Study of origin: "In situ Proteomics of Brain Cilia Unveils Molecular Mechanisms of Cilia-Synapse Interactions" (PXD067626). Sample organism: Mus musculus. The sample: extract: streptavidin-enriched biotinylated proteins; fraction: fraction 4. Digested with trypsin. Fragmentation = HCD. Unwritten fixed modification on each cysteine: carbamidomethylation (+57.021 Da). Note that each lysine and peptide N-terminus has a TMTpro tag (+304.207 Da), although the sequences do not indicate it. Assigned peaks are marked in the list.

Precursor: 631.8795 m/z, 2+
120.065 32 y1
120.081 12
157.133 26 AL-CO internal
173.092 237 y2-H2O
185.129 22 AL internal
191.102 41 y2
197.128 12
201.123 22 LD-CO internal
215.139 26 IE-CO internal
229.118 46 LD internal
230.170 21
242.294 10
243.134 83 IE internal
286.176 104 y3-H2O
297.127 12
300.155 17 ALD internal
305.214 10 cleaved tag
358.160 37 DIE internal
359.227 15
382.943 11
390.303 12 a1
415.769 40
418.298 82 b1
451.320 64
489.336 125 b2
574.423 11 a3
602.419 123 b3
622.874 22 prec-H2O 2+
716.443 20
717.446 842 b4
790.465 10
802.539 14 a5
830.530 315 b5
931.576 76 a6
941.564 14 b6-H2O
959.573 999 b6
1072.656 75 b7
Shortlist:
1) LALDIEIAT: 0.50
2) LALDLEIAT: 0.50